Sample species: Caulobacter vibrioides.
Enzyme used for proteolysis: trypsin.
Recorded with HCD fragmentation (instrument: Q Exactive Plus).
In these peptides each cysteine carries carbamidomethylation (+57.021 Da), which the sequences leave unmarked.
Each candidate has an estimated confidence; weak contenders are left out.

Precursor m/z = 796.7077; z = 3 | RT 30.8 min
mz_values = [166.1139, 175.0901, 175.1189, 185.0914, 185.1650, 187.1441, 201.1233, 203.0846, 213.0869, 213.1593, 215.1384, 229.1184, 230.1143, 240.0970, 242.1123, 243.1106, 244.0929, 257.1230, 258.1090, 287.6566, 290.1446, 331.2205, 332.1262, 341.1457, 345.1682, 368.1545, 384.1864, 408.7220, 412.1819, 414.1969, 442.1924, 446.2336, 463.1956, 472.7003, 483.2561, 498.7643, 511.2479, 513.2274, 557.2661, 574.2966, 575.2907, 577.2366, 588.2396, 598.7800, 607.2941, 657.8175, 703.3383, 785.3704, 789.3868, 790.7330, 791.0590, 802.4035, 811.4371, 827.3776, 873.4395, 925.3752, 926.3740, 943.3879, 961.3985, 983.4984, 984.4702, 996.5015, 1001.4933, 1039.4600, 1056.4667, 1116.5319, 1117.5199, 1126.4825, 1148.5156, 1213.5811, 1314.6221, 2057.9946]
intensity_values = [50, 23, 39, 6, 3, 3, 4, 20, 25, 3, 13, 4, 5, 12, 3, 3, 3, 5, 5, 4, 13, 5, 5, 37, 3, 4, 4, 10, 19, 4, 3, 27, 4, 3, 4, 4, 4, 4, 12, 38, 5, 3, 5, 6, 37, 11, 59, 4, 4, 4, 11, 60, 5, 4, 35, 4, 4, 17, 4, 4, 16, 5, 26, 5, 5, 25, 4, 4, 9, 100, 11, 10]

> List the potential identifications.
AMEQQNGTTLTPDQAVEQGVDR
Confidence in the match: secure

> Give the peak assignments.
a2 175.0901, y1 175.1189, int PD-28 185.0914, int TL-28 187.1441, int VE-28 201.1233, b2 203.0846, int PD 213.0869, int TL 215.1384, int VE 229.1184, int EQ-28 230.1143, int EQ-18 240.0970, int QN 243.1106, int DQ 244.0929, int QQ 257.1230, int EQ 258.1090, y2 290.1446, b3 332.1262, int PDQ 341.1457, int PDQA 412.1819, int DQAV 414.1969, int TPDQ 442.1924, y4 446.2336, int PDQAV 511.2479, y5-17 557.2661, y5 574.2966, b5 588.2396, y11-17^2 598.7800, y11^2 607.2941, y12^2 657.8175, y6 703.3383, y7-17 785.3704, y7 802.4035, y8 873.4395, b9-18 943.3879, b9 961.3985, y9-18 983.4984, y9-17 984.4702, y9 1001.4933, b10-18 1056.4667, y10 1116.5319, y11 1213.5811, y12 1314.6221

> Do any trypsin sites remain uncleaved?
Missed cleavages: none.

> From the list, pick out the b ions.
b2, b3, b5 and b9.

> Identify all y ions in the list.
y1, y2, y4, y5, y6, y7, y8, y9, y10, y11 and y12.